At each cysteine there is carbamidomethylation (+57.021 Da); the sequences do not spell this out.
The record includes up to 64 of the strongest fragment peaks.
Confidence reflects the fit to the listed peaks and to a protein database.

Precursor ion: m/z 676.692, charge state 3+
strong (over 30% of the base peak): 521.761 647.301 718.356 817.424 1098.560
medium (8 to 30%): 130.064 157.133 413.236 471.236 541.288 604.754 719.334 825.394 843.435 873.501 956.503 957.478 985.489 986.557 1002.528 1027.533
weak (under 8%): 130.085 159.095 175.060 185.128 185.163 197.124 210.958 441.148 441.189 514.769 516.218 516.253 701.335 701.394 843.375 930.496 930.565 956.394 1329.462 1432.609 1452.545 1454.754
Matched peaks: {"157.133": "int. LA-28", "185.128": "int. LA", "647.301": "y6", "701.335": "y7-17", "718.356": "y7", "817.424": "y8", "825.394": "b8-18", "930.496": "y9", "956.503": "b9", "1027.533": "b10", "1098.560": "b11"}
Top candidate: LSDEVGEILAALVASNGDVR [90%]
Mods: none | Elemental formula: C86H146N24O32 | Matched intensity: 45% | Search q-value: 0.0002 | Precursor neutral mass: 2027.054 Da | Order taken from the database: L1-L9, S15-R20

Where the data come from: Sample conditions: organism: Schwanniomyces etchellsii; strain: CECT 11406; material: yeast cells. Protease for the digest: trypsin. The experiment used TripleTOF 6600+ as its mass spectrometer.